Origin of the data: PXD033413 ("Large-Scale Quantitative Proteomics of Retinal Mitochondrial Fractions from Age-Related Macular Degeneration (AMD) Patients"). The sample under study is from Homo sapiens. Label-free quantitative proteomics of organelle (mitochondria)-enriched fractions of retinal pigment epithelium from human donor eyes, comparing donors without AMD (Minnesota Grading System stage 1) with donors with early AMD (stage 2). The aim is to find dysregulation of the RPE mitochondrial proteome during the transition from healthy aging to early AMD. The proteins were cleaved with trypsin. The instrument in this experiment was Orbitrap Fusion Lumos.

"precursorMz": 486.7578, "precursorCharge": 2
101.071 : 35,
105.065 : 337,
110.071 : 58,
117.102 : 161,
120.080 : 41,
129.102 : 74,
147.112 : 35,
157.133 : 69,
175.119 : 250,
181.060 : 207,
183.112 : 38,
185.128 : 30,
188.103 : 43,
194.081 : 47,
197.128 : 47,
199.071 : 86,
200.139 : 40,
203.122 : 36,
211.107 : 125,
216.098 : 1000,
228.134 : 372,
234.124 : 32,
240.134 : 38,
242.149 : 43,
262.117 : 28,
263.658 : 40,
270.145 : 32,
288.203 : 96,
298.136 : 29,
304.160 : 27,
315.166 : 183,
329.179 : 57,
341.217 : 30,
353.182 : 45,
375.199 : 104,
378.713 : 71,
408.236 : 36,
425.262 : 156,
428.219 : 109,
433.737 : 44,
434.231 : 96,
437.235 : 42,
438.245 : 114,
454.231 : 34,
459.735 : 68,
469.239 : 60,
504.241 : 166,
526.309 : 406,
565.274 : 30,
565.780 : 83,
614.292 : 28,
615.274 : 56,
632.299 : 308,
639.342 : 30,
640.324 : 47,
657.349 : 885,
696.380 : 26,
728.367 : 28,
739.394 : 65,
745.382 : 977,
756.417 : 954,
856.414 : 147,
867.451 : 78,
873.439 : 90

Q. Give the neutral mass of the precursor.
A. 971.501 Da. Working: subtract the proton mass 1.00728 from the m/z, then multiply by 2.

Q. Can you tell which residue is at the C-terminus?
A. Arginine [R].

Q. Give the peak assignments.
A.
175.119,y1
304.160,y2
375.199,y3
504.241,y4
632.299,y5
745.382,y6
873.439,y7
228.134,b2
341.217,b3
614.292,y5-H2O
615.274,y5-NH3
856.414,y7-NH3
428.219,y7-H2O++
211.107,b2-NH3
200.139,a2
101.071,immonium Q

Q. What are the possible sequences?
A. VQLQEAER
ID confidence: high
Another precursor seems to contribute: SQVMTHLR (2+, m/z 486.26): b2 216.098, y2 288.203, b3 315.166, y3 425.262, y4 526.309, y5 657.349, y6 756.417